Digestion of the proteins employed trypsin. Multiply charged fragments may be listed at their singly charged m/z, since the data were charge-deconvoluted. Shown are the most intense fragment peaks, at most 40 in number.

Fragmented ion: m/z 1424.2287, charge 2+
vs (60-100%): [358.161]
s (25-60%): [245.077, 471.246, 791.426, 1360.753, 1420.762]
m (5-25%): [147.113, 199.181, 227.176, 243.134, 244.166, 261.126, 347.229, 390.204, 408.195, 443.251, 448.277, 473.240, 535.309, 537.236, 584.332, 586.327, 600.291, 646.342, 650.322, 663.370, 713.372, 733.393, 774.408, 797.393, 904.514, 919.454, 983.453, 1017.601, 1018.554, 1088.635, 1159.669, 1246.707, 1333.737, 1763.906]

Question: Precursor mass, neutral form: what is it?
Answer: 2846.443 Da, calculated as (m/z − 1.00728) × 2.

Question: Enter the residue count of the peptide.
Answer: Residues: 27.

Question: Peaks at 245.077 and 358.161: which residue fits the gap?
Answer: The interval measures 113.084 and matches leucine or isoleucine (L/I), residue mass 113.084.

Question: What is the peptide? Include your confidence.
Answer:
* DELIIEGNSLEDVSSSAALIQQSTTVK (99%)

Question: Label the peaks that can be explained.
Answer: 147.113 [y1] | 199.181 [internal LI-CO] | 227.176 [internal LI] | 243.134 [internal EL] | 245.077 [b2] | 347.229 [y3] | 358.161 [b3] | 443.251 [a4] | 448.277 [y4] | 471.246 [b4] | 535.309 [y5] | 584.332 [b5] | 646.342 [y6-NH3] | 663.370 [y6] | 713.372 [b6] | 774.408 [y7-NH3] | 791.426 [y7] | 904.514 [y8] | 1017.601 [y9] | 1088.635 [y10] | 1159.669 [y11] | 1246.707 [y12] | 1333.737 [y13] | 1420.762 [y14] | 1763.906 [y17]

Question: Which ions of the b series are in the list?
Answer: b2, b3, b4, b5 and b6.

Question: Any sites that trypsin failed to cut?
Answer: There are none.